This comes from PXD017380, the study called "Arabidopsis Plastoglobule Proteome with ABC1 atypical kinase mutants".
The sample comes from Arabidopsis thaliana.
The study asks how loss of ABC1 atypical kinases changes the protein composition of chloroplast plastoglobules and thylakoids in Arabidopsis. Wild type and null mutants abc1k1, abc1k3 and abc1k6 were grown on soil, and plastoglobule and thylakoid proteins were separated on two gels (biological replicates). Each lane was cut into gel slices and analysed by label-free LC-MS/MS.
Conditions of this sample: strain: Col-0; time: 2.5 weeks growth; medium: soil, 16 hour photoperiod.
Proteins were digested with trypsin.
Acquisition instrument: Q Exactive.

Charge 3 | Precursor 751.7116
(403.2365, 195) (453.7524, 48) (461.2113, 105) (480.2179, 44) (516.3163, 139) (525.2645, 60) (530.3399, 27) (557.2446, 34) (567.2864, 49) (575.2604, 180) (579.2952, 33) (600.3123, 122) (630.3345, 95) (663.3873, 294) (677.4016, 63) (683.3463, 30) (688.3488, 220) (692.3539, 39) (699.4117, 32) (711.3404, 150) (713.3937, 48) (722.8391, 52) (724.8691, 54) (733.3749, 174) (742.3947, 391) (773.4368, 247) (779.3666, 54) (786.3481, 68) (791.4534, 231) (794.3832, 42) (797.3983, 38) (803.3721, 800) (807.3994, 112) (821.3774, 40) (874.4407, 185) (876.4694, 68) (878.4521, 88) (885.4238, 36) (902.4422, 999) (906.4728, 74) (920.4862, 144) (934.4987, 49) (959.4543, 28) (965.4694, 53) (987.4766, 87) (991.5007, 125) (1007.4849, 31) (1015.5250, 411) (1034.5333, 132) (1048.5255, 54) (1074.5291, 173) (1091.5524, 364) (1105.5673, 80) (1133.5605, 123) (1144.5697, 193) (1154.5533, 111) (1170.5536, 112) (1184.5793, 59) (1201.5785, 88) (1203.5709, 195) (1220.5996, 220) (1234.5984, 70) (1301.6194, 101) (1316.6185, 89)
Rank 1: no confident match
Observed mass: 2252.113 Da